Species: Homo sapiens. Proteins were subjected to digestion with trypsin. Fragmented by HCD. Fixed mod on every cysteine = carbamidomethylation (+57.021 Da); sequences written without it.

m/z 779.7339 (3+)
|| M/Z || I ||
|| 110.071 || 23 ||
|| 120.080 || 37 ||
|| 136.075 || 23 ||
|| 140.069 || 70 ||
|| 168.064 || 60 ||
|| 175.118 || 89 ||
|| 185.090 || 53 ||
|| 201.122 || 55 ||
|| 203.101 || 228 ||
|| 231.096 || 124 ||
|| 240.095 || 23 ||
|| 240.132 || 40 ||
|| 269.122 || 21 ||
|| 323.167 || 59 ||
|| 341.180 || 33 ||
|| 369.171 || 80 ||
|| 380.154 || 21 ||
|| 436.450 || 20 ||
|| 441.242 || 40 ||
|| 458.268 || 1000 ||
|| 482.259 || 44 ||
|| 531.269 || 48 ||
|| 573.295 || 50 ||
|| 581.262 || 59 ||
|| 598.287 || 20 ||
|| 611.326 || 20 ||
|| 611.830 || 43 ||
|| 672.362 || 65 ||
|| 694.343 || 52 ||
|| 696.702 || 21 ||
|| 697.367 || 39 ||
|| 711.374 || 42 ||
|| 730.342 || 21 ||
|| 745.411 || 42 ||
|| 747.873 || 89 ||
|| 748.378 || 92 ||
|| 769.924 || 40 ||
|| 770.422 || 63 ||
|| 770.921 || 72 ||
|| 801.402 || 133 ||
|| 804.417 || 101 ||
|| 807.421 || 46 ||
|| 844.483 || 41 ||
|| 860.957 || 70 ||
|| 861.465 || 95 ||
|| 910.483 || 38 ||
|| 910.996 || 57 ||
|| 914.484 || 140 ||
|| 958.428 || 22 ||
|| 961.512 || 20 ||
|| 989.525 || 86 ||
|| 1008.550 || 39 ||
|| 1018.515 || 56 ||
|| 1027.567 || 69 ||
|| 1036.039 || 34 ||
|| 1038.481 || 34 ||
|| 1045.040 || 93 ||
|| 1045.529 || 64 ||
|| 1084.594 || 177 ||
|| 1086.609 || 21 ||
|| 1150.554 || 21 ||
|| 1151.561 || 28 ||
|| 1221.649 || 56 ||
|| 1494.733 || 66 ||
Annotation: 175.118 -> y1 +R; 458.268 -> y4 +PVS; 573.295 -> y5 +D; 672.362 -> y6 +V; 801.402 -> y7 +E; 914.484 -> y8 +I; 1027.567 -> y9 +L; 1084.594 -> y10 +G; 1221.649 -> y11 +H; 611.326 -> y11++; 1494.733 -> y14 +GSE; 747.873 -> y14++; 804.417 -> y15++ +I; 860.957 -> y16++ +L; 910.483 -> y17++ +V; 989.525 -> y19++ +GT; 231.096 -> b2 +TE; 441.242 -> y4-NH3; 1045.040 -> y20-NH3++; 203.101 -> a2; 201.122 -> internal TV; 110.071 -> imm. H; 611.830 -> y11++ isotope; 748.378 -> y14++ isotope; 861.465 -> y16++ isotope
Proposed peptides:
#1 TEQGTVLIGSEHGLIEVDPVSR picked at isotope +1 (90%)
Mods: none
Elemental formula: C100H166N28O36
Calculated mass: 2335.2020 Da
Protein: Elongator complex protein 1 (ELP1, O95163)
Species: Homo sapiens
Measured neutral mass: 2336.180 Da (M+1 peak)